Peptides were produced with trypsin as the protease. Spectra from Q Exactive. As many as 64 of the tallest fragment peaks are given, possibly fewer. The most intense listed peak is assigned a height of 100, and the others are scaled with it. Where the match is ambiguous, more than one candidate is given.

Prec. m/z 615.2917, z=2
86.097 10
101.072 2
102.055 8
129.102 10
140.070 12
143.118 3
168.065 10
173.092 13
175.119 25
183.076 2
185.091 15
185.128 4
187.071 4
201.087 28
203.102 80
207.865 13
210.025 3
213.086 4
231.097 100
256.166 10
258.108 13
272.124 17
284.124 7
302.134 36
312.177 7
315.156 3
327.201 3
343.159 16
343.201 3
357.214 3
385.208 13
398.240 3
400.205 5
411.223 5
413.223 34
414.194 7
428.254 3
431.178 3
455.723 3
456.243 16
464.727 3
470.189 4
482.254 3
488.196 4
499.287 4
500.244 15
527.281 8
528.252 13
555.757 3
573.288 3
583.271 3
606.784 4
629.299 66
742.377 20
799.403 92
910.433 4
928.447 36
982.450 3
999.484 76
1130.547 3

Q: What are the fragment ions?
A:
* 175.12 = y1
* 312.18 = y2
* 413.22 = y3
* 528.25 = y4
* 629.30 = y5
* 315.16 = y5²⁺
* 742.38 = y6
* 799.40 = y7
* 400.21 = y7²⁺
* 928.45 = y8
* 464.73 = y8²⁺
* 999.48 = y9
* 500.24 = y9²⁺
* 231.10 = b2
* 302.13 = b3
* 431.18 = b4
* 488.20 = b5
* 910.43 = y8-H2O
* 455.72 = y8-H2O²⁺
* 982.45 = y9-NH3
* 555.76 = y10-H2O²⁺
* 213.09 = b2-H2O
* 284.12 = b3-H2O
* 470.19 = b5-H2O
* 583.27 = b6-H2O
* 203.10 = a2
* 173.09 = int EA-CO
* 183.08 = int EA-H2O
* 187.07 = int EG
* 201.09 = int EA
* 258.11 = int AEG
* 86.10 = imm L/I
* 102.06 = imm E

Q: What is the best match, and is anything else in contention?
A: TEAEGITDTHR, probability 99%